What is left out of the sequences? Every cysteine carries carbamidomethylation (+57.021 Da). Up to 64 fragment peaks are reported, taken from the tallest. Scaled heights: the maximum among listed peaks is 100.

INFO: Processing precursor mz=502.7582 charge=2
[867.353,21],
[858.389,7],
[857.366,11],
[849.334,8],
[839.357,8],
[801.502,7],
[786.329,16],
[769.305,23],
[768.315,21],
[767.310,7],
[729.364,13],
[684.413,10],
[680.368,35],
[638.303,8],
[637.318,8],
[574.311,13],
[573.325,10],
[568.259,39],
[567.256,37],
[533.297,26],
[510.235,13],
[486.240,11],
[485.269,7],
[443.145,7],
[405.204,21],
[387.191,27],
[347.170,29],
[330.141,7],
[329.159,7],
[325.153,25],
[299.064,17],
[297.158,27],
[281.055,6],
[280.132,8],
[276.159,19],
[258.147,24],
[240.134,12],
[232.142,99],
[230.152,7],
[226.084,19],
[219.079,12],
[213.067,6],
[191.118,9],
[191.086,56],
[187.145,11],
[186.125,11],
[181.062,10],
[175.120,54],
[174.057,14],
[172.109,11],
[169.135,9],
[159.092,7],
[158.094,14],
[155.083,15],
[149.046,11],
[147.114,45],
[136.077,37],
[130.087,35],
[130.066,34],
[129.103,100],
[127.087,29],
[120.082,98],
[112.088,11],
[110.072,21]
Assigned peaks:
| m/z | ion |
|---|---|
| 147.114 | y(1) |
| 276.159 | y(2) |
| 405.204 | y(3) |
| 533.297 | y(4) |
| 680.368 | y(5) |
| 226.084 | b(2) |
| 325.153 | b(3) |
| 729.364 | b(6) |
| 129.103 | y(1)-H2O |
| 130.087 | y(1)-NH3 |
| 258.147 | y(2)-H2O |
| 387.191 | y(3)-H2O |
| 297.158 | a(3) |
| 120.082 | imm. F |
Proposed peptides:
1. (-17.03)-QNVFKEEK, probability 0.99
Calculated mass: 1003.4975 Da
Mass error: +4.4 ppm
Matched intensity: 37%
Protein: Fumarylacetoacetase (693082, Q2F699)
Location: 60-67
Species: Bombyx mori
Residues whose order the peaks leave open: Q1-N2

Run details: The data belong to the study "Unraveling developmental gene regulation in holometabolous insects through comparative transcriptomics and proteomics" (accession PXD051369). Sample from Bombyx mori. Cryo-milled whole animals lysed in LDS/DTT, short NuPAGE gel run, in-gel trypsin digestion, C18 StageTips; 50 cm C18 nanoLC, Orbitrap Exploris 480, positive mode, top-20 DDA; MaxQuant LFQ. Proteins were cut into peptides with trypsin. Setup: Orbitrap Exploris 480, HCD.